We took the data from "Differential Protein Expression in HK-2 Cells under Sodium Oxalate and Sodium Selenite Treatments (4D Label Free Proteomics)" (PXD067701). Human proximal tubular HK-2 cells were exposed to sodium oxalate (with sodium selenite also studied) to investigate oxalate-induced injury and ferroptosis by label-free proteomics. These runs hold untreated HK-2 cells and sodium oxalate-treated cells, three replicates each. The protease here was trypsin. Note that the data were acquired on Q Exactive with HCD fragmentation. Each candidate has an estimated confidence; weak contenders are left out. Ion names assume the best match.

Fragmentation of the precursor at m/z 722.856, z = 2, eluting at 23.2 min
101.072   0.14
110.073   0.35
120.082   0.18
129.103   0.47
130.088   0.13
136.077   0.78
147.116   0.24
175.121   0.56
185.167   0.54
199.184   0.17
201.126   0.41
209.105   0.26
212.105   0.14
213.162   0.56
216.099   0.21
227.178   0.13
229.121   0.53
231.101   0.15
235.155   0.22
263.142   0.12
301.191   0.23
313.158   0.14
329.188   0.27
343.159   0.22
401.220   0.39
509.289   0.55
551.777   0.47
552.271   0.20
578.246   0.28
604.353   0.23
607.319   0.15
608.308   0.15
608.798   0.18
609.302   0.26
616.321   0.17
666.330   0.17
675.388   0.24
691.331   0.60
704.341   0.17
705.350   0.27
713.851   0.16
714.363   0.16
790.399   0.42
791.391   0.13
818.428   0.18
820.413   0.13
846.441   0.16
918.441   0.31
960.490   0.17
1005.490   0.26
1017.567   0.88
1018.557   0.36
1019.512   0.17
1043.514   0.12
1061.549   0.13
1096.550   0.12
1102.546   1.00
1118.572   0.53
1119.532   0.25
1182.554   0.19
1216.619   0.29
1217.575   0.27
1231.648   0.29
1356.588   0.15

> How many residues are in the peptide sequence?
Number of residues: 12.

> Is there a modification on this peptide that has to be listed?
Yes. Reportable: carbamidomethylation on C10.

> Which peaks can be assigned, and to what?
mz,ion
101.072,immonium Q
175.121,y1
201.126,a2
229.121,b2
551.777,y9++
578.246,y4
608.798,y10++
609.302,y10++ 13C
691.331,y5
713.851,precursor-H2O++
790.399,y6
1005.490,y8
1102.546,y9

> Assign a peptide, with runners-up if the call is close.
VENPSQVLNC(cam)ER (0.99)

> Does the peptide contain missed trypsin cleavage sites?
The peptide contains none.

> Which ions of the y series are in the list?
y1, y4, y5, y6, y8, y9 and y10.

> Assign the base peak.
The ion observed at m/z 1102.546 is y9. It represents the last 9 residues (PSQVLNCER), charge 1+.